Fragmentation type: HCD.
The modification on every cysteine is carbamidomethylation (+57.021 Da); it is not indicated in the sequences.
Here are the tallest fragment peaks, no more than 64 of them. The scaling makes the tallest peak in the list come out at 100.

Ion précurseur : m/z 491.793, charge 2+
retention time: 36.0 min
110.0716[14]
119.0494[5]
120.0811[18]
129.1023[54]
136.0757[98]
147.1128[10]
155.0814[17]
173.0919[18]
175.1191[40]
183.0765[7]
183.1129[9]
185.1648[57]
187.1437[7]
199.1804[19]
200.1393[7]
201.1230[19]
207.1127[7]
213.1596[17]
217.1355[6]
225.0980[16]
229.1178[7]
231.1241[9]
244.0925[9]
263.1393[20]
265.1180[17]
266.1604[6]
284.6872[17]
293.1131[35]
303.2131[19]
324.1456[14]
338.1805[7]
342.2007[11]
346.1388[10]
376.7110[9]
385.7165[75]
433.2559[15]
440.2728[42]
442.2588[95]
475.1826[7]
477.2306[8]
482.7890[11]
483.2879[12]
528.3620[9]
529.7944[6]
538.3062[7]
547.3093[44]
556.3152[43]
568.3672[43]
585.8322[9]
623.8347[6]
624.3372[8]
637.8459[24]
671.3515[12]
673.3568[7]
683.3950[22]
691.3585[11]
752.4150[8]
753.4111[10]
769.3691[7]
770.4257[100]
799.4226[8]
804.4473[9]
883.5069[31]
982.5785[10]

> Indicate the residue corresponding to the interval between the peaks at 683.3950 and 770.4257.
The residue matching the gap of 87.0307 is serine (S), residue mass 87.0320.

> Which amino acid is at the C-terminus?
Arginine (R).

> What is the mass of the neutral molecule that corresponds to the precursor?
981.571 Da, found by subtracting 1.00728 from the m/z and multiplying the difference by 2.

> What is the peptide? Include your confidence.
1. VLSDKHKR (99%)

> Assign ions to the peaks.
- 110.0716: imm(H)
- 175.1191: y1
- 183.1129: LS-H2O internal
- 185.1648: a2
- 201.1230: LS internal
- 213.1596: b2
- 266.1604: KH internal
- 284.6872: y4²⁺
- 303.2131: y2
- 342.2007: y5²⁺
- 376.7110: y6-H2O²⁺
- 385.7165: y6²⁺
- 433.2559: y7-H2O²⁺
- 440.2728: y3
- 442.2588: y7²⁺
- 482.7890: p-H2O²⁺
- 483.2879: p-H2O²⁺+i
- 568.3672: y4
- 683.3950: y5
- 752.4150: y6-H2O
- 770.4257: y6
- 883.5069: y7
- 982.5785: p

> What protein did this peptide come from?
DnaJ homolog subfamily B member 2 (DNAJB2, P25686), residues 55 to 62.